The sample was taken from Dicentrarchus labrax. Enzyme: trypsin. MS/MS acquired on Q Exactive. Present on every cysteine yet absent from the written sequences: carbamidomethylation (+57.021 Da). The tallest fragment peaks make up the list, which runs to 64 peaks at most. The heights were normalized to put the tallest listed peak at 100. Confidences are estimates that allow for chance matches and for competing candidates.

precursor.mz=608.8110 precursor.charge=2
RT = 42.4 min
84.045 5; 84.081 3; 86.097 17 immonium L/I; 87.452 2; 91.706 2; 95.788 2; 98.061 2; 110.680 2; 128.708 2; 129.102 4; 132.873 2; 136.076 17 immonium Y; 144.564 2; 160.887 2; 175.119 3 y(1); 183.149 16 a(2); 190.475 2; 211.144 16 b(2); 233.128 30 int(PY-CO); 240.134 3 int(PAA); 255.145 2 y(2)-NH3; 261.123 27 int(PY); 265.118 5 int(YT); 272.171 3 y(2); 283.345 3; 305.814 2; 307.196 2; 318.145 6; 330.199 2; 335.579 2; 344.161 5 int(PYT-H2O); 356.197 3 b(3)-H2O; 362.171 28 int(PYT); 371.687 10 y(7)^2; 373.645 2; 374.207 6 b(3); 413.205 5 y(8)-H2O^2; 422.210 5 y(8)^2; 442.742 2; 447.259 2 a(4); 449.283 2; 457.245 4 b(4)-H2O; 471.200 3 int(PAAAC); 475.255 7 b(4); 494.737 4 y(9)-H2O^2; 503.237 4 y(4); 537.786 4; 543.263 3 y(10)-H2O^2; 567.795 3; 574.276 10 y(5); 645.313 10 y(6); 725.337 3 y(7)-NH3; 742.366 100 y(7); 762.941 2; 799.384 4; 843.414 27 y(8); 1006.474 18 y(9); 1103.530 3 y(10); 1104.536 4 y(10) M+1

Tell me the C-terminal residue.
R, arginine.

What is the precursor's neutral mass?
1215.607 Da [(m/z − 1.00728) × 2].

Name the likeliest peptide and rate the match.
IPYTPAAACPR
Confidence in the match: almost certain